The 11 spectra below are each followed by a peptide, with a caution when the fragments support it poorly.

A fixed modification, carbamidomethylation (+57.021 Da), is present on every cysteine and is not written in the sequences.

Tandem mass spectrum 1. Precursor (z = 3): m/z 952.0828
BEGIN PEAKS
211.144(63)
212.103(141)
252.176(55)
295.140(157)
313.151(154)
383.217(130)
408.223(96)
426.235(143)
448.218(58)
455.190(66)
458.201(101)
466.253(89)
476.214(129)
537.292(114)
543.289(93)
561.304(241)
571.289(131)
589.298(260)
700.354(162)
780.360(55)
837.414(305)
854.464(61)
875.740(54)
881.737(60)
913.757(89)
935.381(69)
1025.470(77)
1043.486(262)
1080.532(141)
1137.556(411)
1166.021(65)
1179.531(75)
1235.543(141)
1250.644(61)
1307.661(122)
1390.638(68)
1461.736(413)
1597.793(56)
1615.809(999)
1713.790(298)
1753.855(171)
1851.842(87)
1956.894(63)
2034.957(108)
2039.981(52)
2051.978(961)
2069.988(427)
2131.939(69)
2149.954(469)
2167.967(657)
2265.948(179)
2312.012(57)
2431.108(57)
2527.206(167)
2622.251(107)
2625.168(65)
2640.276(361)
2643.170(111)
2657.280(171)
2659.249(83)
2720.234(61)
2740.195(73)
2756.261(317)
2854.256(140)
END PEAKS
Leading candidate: LPNTYPNSSS[Phospho]PGPGGLGGSVHYAT[Phospho]MAR[Label:13C(6)]
How sure: 70%
Next best: LPNTYPNS[Phospho]SSPGPGGLGGSVHYAT[Phospho]MAR[Label:13C(6)] (20%); LPNTYPNSS[Phospho]SPGPGGLGGSVHYAT[Phospho]MAR[Label:13C(6)] (10%)
The doubt is over which residue is modified.
Fragment ions for the first candidate: 211.144 b2, 212.103 int(PN), 252.176 y2, 295.140 int(PNT-H2O), 313.151 int(PNT), 383.217 y3, 408.223 b4-H2O, 426.235 b4, 466.253 y4-H3PO4, 476.214 int(PNTY), 537.292 y5-H3PO4, 561.304 a5, 571.289 b5-H2O, 589.298 b5, 700.354 y6-H3PO4, 780.360 y15^2+, 837.414 y7-H3PO4, 1043.486 b10-H3PO4, 1080.532 y10-H3PO4, 1137.556 y11-H3PO4, 1166.021 y23-H3PO4^2+, 1235.543 y11, 1250.644 y12-H3PO4, 1307.661 y13-H3PO4, 1461.736 y15-H3PO4, 1615.809 y17-H3PO4, 1713.790 y17, 2167.967 y22-H3PO4, 2265.948 y22, 2643.170 y26-H3PO4, 2854.256 precursor

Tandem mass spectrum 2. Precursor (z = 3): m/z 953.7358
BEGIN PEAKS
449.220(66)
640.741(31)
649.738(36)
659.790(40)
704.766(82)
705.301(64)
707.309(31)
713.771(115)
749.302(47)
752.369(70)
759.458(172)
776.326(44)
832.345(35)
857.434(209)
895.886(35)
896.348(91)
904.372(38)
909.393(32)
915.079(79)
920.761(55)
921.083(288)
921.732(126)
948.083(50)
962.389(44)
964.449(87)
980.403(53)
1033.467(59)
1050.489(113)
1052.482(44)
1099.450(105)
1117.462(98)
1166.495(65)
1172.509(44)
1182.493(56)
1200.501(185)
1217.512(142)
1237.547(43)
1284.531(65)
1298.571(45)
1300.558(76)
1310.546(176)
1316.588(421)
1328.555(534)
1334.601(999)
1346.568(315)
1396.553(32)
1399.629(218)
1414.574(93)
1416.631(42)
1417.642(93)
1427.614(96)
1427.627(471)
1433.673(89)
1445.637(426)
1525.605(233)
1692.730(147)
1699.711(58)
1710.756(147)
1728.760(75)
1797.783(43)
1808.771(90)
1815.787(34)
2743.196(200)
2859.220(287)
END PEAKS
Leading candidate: R[Label:13C(6)]GGGDEESGEHT[Phospho]QVPADSPDSQEEQK[Label:2H(4)]
How sure: 80%
Next best: R[Label:13C(6)]GGGDEES[Phospho]GEHTQVPADSPDSQEEQK[Label:2H(4)] (5%)
The doubt is over which residue is modified.
Fragment ions for the first candidate: 449.220 b5, 640.741 b12-H2O^2+, 649.738 b12^2+, 704.766 b13-H2O^2+, 707.309 b7, 713.771 b13^2+, 752.369 y6, 776.326 b8-H2O, 896.348 b17-NH3^2+, 921.083 precursor-H3PO4^3+, 962.389 b10-H2O, 964.449 y8, 980.403 b10, 1033.467 y9-H2O, 1099.450 b11-H2O, 1117.462 b11, 1166.495 y10, 1200.501 b12-H3PO4, 1237.547 y11, 1316.588 y12-H2O, 1328.555 b13-H3PO4, 1334.601 y12, 1416.631 y13-NH3, 1427.627 b14-H3PO4, 1433.673 y13, 1525.605 b14, 1710.756 b17-H3PO4, 1797.783 b18-H3PO4

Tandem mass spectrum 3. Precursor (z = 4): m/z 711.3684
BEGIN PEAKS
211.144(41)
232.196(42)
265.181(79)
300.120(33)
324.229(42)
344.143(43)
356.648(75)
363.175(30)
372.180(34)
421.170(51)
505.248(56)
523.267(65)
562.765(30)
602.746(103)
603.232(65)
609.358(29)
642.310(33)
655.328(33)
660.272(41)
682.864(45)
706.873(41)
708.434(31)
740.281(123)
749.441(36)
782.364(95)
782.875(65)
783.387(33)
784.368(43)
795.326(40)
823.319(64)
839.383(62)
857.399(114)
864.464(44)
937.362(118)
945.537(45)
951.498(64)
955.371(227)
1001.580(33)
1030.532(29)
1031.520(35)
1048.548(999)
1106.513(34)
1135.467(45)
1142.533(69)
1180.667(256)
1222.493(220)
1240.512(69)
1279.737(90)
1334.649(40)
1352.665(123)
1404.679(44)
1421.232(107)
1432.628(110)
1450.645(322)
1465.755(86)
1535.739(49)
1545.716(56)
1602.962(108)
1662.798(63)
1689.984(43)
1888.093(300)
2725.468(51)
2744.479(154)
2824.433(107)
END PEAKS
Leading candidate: R[Label:13C(6)]T[Phospho]GSDHTNPTSPLLVK[Label:2H(4)]PSDLLEENK[Label:2H(4)]
How sure: 70%
Next best: R[Label:13C(6)]TGS[Phospho]DHTNPTSPLLVK[Label:2H(4)]PSDLLEENK[Label:2H(4)] (30%)
The doubt is over which residue is modified.
Fragment ions for the first candidate: 211.144 int(PL), 232.196 int(VK[Label:2H(4)]), 265.181 y2, 300.120 int(PSD), 324.229 int(PLL), 344.143 b2, 372.180 b7-H3PO4^2+, 421.170 b7^2+, 505.248 b5-H3PO4, 523.267 y4, 603.232 b5, 609.358 int(PTSPLL), 642.310 b6-H3PO4, 655.328 int(PSDLLE), 660.272 b12-H2O^2+, 706.873 precursor-H2O^4+, 740.281 b6, 749.441 y6, 782.364 b14^2+, 823.319 b7-H2O, 857.399 b8-H3PO4, 864.464 y7, 937.362 b8-H2O, 951.498 y8, 955.371 b8, 1001.580 y18^2+, 1030.532 y9-H2O, 1031.520 y9-NH3, 1048.548 y9, 1135.467 b10-H2O, 1142.533 b11-H3PO4, 1180.667 y10, 1222.493 b11-H2O, 1240.512 b11, 1279.737 y11, 1352.665 b13-H3PO4, 1432.628 b13-H2O, 1450.645 b13, 1465.755 b14-H3PO4, 1545.716 b14-H2O, 1602.962 y14, 1662.798 b15, 1689.984 y15, 1888.093 y17

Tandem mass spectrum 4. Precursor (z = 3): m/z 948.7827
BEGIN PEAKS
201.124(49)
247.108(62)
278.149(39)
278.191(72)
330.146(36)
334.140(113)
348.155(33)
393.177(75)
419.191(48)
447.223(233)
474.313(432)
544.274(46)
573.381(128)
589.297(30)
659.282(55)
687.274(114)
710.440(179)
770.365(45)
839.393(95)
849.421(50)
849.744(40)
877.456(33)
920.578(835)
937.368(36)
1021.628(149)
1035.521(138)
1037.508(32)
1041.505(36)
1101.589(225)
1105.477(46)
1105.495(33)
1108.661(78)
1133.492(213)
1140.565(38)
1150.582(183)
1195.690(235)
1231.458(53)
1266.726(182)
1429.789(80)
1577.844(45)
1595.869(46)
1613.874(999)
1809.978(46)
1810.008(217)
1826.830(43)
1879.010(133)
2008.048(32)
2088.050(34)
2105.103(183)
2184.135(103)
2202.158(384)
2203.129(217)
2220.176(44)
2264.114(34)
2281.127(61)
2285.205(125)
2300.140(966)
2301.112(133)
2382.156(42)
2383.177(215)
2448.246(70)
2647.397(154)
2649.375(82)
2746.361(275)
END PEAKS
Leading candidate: ISYT[Phospho]PPES[Phospho]PVPSYASSTPLHVPVPR[Label:13C(6)]
How sure: 95%
Next best: none
Fragment ions: 201.124 b2, 278.191 y2, 330.146 int(PSY-H2O), 348.155 int(PSY), 419.191 int(PSYA), 447.223 b4-H3PO4, 474.313 y4, 544.274 b5-H3PO4, 573.381 y5, 687.274 int(PPES[Phospho]PV), 710.440 y6, 770.365 b7-H3PO4, 920.578 y8, 937.368 b8-H3PO4, 1021.628 y9, 1101.589 y21-H3PO4^2+, 1108.661 y10, 1133.492 b10-H3PO4, 1150.582 y21^2+, 1195.690 y11, 1231.458 b10, 1266.726 y12, 1429.789 y13, 1595.869 y15-H2O, 1613.874 y15, 1810.008 y17, 1879.010 y18-H3PO4, 2008.048 y19-H3PO4, 2105.103 y20-H3PO4, 2202.158 y21-H3PO4, 2300.140 y21, 2383.177 y22-H3PO4

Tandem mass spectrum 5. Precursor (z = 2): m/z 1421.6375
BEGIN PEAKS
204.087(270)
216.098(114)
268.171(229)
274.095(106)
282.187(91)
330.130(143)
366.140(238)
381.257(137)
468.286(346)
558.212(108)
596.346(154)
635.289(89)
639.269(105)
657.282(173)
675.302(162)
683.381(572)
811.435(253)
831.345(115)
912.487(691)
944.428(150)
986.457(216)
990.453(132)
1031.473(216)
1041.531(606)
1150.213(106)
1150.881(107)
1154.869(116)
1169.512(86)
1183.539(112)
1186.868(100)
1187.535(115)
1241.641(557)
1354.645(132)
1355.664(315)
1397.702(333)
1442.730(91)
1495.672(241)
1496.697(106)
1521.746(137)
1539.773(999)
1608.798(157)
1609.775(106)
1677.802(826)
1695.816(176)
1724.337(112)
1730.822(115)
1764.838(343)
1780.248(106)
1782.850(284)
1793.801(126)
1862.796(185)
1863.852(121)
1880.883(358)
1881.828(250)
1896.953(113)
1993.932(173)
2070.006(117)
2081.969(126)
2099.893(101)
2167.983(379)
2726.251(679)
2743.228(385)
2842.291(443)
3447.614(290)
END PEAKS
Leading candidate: SQSSEGVSSLSSS[Phospho]PSNSLETQSQSLSR[Label:13C(6)]
How sure: 90%
Next best: SQSSEGVSSLSS[Phospho]SPSNSLETQSQSLSR[Label:13C(6)] (10%)
The doubt is over which residue is modified.
Fragment ions for the first candidate: 216.098 b2, 268.171 y2, 381.257 y3, 468.286 y4, 558.212 b6-H2O, 596.346 y5, 657.282 b7-H2O, 675.302 b7, 683.381 y6, 811.435 y7, 831.345 b9-H2O, 912.487 y8, 944.428 b10-H2O, 1031.473 b11-H2O, 1041.531 y9, 1241.641 y11, 1355.664 y12, 1442.730 y13, 1521.746 y14-H2O, 1539.773 y14, 1608.798 y15-H3PO4, 1695.816 y16-H3PO4, 1782.850 y17-H3PO4, 1793.801 y16, 1862.796 y17-H2O, 1993.932 y18, 2070.006 y20-H3PO4, 2167.983 y20

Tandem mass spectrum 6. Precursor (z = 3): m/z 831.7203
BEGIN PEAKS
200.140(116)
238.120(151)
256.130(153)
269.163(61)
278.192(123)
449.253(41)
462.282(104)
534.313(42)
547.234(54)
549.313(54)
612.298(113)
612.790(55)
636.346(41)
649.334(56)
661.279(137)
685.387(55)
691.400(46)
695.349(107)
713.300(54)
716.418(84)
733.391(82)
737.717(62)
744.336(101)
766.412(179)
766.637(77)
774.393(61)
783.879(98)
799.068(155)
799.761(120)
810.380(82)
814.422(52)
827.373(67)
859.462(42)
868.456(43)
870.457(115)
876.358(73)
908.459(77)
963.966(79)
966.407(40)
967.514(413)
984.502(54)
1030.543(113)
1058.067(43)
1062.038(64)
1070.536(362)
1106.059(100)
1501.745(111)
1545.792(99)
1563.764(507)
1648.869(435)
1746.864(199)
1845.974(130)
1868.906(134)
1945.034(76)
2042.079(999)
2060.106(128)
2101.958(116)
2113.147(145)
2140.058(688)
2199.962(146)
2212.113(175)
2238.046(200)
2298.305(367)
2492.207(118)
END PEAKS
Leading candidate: SPAPVQS[Phospho]PR[Label:13C(6)]PQS[Phospho]QPPHSSPSPR[Label:13C(6)]
How sure: 90%
Next best: none
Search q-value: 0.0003
Fragment ions: 238.120 b3-H2O, 256.130 b3, 278.192 y2, 462.282 y4, 549.313 y5, 636.346 y6, 649.334 b7-H3PO4, 695.349 y13-H3PO4^2+, 744.336 y13^2+, 799.068 precursor-H3PO4^3+, 870.457 y8, 967.514 y9, 1070.536 y19-H3PO4^2+, 1106.059 y20-H3PO4^2+, 1648.869 y15-H3PO4, 1746.864 y15, 2140.058 y19-H3PO4, 2238.046 y19

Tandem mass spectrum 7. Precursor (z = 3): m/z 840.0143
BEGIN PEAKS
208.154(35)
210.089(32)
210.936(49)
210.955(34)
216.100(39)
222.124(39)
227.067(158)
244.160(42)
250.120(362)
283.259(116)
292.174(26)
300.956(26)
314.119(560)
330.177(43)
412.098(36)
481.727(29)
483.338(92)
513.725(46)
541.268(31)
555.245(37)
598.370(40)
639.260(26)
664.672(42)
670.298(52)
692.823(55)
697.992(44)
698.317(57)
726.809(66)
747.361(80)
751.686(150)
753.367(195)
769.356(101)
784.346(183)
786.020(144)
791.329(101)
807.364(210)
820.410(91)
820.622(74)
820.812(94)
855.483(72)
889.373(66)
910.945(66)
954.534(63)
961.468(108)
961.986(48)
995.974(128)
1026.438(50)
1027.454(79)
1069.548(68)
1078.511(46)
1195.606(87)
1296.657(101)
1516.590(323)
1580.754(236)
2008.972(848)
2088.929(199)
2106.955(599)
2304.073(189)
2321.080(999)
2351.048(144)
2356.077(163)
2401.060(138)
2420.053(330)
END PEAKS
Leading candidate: S[Phospho]PM[Oxidation]STNSSVHTGS[Phospho]DVEQDAEK[Label:2H(4)]K[Label:2H(4)]
How sure: 85%
Next best: S[Phospho]PM[Oxidation]STNSSVHT[Phospho]GSDVEQDAEK[Label:2H(4)]K[Label:2H(4)] (10%)
The doubt is over which residue is modified.
Fragment ions for the first candidate: 216.100 int(TN), 283.259 y2, 314.119 b3-H3PO4, 412.098 b3, 483.338 y4, 513.725 b10-H3PO4^2+, 598.370 y5, 784.346 y21^3+, 807.364 precursor-H3PO4^3+, 889.373 b9-H3PO4, 910.945 y17-H3PO4^2+, 954.534 y8, 961.468 y18-H3PO4^2+, 1026.438 b10-H3PO4, 1069.548 y9, 1078.511 y20-H3PO4^2+, 1195.606 y11-H3PO4, 1296.657 y12-H3PO4, 2008.972 y19-H3PO4, 2088.929 y19-H2O, 2106.955 y19, 2351.048 y21

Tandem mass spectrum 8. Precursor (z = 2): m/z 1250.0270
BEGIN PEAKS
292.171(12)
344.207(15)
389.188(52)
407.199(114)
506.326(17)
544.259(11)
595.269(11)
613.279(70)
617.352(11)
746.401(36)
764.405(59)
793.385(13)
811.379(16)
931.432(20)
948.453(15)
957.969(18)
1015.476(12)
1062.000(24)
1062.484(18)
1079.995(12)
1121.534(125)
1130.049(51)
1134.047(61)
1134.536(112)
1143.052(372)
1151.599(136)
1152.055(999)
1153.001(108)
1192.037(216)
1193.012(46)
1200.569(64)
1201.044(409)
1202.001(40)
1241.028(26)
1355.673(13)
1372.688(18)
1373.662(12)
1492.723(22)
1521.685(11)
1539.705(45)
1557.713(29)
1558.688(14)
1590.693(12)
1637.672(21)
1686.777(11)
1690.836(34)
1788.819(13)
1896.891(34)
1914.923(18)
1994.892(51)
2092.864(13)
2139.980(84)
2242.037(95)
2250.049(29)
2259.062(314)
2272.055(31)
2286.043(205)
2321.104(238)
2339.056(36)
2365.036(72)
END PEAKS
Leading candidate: ER[Label:13C(6)]DHS[Phospho]PTPSVFNS[Phospho]DEER[Label:13C(6)]YR[Label:13C(6)]
How sure: 75%
Next best: ER[Label:13C(6)]DHS[Phospho]PTPS[Phospho]VFNSDEER[Label:13C(6)]YR[Label:13C(6)] (20%)
The doubt is over which residue is modified.
Fragment ions for the first candidate: 292.171 b2, 344.207 y2, 389.188 b3-H2O, 407.199 b3, 506.326 y3, 544.259 b4, 613.279 b5-H3PO4, 617.352 y4-H2O, 746.401 y5-H2O, 764.405 y5, 811.379 b7-H3PO4, 948.453 y7-H3PO4, 1062.484 y8-H3PO4, 1201.044 precursor-H3PO4^2+, 1241.028 precursor-H2O^2+, 1492.723 y12-H3PO4, 1590.693 y12, 1637.672 b14-H3PO4, 1690.836 y14-H3PO4, 1788.819 y14, 1994.892 y16-H3PO4, 2092.864 y16, 2272.055 y18-H3PO4

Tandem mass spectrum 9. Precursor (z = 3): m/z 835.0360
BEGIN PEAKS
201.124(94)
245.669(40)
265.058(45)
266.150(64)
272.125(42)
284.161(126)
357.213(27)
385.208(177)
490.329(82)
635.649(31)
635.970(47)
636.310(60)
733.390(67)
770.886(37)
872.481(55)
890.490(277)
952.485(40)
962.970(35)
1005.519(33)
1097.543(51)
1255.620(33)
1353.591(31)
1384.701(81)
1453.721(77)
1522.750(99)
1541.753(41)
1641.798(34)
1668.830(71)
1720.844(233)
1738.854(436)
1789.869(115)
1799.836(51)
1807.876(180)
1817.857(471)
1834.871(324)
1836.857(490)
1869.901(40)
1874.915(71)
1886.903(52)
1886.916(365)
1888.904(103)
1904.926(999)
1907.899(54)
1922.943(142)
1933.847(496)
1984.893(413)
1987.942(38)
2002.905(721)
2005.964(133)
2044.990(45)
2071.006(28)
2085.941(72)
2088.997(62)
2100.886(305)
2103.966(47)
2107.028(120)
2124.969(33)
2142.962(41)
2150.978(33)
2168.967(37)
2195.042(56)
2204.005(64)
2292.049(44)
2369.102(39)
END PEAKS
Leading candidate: LSTTPS[Phospho]PTSS[Phospho]LHEDGVEDFR[Label:13C(6)]R[Label:13C(6)]
How sure: 60%
Next best: LSTTPS[Phospho]PTS[Phospho]SLHEDGVEDFR[Label:13C(6)]R[Label:13C(6)] (25%); LSTT[Phospho]PSPTSS[Phospho]LHEDGVEDFR[Label:13C(6)]R[Label:13C(6)] (5%)
The doubt is over which residue is modified.
Fragment ions for the first candidate: 201.124 b2, 245.669 y3^2+, 272.125 int(DGV), 284.161 b3-H2O, 385.208 b4-H2O, 490.329 y3, 636.310 y10^2+, 770.886 y13-H3PO4^2+, 872.481 y7-H2O, 890.490 y7, 1005.519 y8, 1384.701 y11, 1453.721 y12-H3PO4, 1641.798 y14-H3PO4, 1738.854 y15-H3PO4, 2002.905 y17-H3PO4, 2100.886 y17, 2103.966 y18-H3PO4, 2292.049 y20-H3PO4

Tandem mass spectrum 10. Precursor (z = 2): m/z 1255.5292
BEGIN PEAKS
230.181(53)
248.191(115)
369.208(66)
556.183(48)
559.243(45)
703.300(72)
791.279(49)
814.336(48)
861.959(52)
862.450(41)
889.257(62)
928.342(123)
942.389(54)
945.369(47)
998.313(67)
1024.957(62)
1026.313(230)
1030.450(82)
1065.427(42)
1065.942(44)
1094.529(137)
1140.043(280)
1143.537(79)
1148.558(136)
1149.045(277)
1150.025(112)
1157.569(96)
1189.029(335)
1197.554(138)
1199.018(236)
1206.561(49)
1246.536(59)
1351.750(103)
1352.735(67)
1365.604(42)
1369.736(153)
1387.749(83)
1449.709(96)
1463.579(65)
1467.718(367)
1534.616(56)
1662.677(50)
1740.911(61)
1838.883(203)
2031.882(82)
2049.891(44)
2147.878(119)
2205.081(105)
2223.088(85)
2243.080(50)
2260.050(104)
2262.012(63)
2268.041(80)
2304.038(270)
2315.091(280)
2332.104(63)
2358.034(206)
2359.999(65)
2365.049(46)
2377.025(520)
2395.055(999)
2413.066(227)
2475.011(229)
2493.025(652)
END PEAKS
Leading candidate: QESCS[Phospho]PHHPQVLAQQGSGSS[Phospho]PK[Label:2H(4)]
How sure: 55%
Next best: QES[Phospho]CSPHHPQVLAQQGSGSS[Phospho]PK[Label:2H(4)] (20%); QESCS[Phospho]PHHPQVLAQQGSGS[Phospho]SPK[Label:2H(4)] (10%); none of these (15%)
The doubt is over which residue is modified.
Fragment ions for the first candidate: 230.181 y2-H2O, 248.191 y2, 559.243 y5, 703.300 y7, 814.336 y8-NH3, 889.257 b7-NH3, 942.389 y9-NH3, 945.369 b8-H3PO4, 1026.313 b8-NH3, 1030.450 y10, 1143.537 y11, 1369.736 y14-H3PO4, 1449.709 y14-H2O, 1463.579 b12-NH3, 1467.718 y14, 1534.616 b13-NH3, 1662.677 b14-NH3, 1740.911 y17-H3PO4, 1838.883 y17

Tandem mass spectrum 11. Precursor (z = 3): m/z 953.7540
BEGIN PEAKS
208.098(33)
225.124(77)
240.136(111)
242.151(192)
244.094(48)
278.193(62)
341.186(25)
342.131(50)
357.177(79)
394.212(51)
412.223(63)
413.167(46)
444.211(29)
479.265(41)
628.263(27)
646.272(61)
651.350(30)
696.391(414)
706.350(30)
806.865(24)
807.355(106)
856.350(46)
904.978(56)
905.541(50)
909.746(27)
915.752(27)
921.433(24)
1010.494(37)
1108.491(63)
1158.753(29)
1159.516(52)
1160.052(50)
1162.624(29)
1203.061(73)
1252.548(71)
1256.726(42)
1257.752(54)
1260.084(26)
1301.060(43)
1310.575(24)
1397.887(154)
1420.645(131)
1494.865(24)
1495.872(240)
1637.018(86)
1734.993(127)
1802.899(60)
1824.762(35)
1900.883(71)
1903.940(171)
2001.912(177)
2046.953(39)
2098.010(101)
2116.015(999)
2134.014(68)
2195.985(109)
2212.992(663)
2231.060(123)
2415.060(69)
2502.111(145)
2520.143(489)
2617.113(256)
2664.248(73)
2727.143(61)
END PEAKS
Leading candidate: LQDSSDPDTGSEEEGSSR[Label:13C(6)]LS[Phospho]PPHSPR[Label:13C(6)]
How sure: 70%
Next best: LQDSSDPDTGSEEEGSS[Phospho]R[Label:13C(6)]LSPPHSPR[Label:13C(6)] (10%); LQDSSDPDTGSEEEGS[Phospho]SR[Label:13C(6)]LSPPHSPR[Label:13C(6)] (5%); none of these (15%)
The doubt is over which residue is modified.
Fragment ions for the first candidate: 225.124 b2-NH3, 242.151 b2, 244.094 int(QD), 278.193 y2, 357.177 b3, 444.211 b4, 628.263 b6-H2O, 646.272 b6, 696.391 y6, 1203.061 y23-H3PO4^2+, 1802.899 y17-H3PO4, 1903.940 y18-H3PO4, 2001.912 y18, 2116.015 y20-H3PO4, 2195.985 y20-H2O, 2231.060 y21-H3PO4, 2520.143 y24-H3PO4

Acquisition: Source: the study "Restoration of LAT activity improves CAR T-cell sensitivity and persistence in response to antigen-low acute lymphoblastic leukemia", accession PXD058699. Sample organism: Homo sapiens. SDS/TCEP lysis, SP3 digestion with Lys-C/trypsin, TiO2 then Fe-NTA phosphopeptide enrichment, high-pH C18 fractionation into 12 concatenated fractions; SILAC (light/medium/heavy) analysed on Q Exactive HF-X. Digestion protease: trypsin. Data acquired on Q Exactive HF-X. Multiply charged fragments may be listed at their singly charged m/z, since the data were charge-deconvoluted.